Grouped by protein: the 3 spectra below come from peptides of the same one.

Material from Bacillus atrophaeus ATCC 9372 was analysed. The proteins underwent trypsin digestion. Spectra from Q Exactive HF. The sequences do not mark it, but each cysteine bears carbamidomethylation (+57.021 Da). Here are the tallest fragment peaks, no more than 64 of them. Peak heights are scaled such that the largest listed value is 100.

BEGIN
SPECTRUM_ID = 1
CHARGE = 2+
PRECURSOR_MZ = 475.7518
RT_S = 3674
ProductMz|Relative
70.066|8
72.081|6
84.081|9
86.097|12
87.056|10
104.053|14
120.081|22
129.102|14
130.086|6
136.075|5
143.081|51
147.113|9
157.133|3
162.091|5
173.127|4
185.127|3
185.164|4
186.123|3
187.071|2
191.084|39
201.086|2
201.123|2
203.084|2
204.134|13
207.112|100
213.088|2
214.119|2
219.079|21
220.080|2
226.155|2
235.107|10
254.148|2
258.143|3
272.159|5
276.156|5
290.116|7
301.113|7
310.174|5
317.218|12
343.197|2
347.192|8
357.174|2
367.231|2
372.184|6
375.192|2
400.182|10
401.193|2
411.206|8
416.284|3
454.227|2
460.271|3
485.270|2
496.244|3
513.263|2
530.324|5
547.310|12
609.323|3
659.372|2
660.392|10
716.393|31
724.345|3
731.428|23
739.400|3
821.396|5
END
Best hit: SFGENVLGK - confident, 99%
Annotation: 147.113 is y1, 204.134 is y2, 317.218 is y3, 416.284 is y4, 530.324 is y5, 659.372 is y6, 716.393 is y7, 235.107 is b2, 129.102 is y1-H2O, 130.086 is y1-NH3, 186.123 is y2-H2O, 207.112 is a2, 301.113 is internal GEN, 400.182 is internal GENV, 72.081 is immonium V, 84.081 is immonium K-NH3, 86.097 is immonium L/I, 87.056 is immonium N, 120.081 is immonium F

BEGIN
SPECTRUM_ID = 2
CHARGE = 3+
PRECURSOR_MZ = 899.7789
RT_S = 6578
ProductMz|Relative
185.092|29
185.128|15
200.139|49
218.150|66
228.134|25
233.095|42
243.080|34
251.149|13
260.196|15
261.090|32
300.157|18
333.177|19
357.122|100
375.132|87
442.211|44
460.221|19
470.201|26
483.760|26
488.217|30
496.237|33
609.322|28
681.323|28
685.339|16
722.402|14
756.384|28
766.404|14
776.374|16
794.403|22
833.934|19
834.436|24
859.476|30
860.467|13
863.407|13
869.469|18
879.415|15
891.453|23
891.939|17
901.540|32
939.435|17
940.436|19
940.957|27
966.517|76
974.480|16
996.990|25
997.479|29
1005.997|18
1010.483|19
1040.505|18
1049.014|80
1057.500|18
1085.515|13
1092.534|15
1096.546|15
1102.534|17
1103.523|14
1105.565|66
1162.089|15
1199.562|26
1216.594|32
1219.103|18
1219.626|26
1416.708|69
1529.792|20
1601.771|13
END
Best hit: EMNILSEVDHISINQDHLLYDAK - confident, 99%
Annotation: 218.150 is y2, 333.177 is y3, 496.237 is y4, 609.322 is y5, 722.402 is y6, 859.476 is y7, 974.480 is y8, 1102.534 is y9, 1216.594 is y10, 1416.708 is y12, 1529.792 is y13, 833.934 is y14 2+, 891.453 is y15 2+, 1049.014 is y18 2+, 1105.565 is y19 2+, 1162.089 is y20 2+, 1219.103 is y21 2+, 261.090 is b2, 375.132 is b3, 488.217 is b4, 200.139 is y2-H2O, 1085.515 is y9-NH3, 1199.562 is y10-NH3, 756.384 is y13-H2O 2+, 996.990 is y17-NH3 2+, 1040.505 is y18-NH3 2+, 1096.546 is y19-H2O 2+, 243.080 is b2-H2O, 357.122 is b3-H2O, 470.201 is b4-H2O, 1092.534 is b19-H2O 2+, 233.095 is a2, 460.221 is a4, 228.134 is internal NI, 251.149 is internal HI, 834.436 is y14 2+ isotope

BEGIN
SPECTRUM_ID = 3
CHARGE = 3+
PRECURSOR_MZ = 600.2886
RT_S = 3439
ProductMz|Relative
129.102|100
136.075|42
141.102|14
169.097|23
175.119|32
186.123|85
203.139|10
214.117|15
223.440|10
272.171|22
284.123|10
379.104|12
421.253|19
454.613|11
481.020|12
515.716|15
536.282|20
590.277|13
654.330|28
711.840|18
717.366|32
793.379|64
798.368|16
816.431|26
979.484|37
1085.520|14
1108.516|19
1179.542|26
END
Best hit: NVYDKAEGEEKDVFR - probable, 90%
Annotation: 175.119 is y1, 421.253 is y3, 536.282 is y4, 979.484 is y8, 1108.516 is y9, 1179.542 is y10, 590.277 is y10 2+, 654.330 is y11 2+, 711.840 is y12 2+, 793.379 is y13 2+, 214.117 is b2, 186.123 is a2, 136.075 is immonium Y

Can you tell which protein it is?
Enoyl-CoA hydratase/3-hydroxyacyl-CoA dehydrogenase (BATR1942_14340, A0ABM5M0Z0).

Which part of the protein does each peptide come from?
SFGENVLGK (189-197), NVYDKAEGEEKDVFR (268-282), EMNILSEVDHISINQDHLLYDAK (663-685).

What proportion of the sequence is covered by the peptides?
They cover 47 of 792 residues (6%).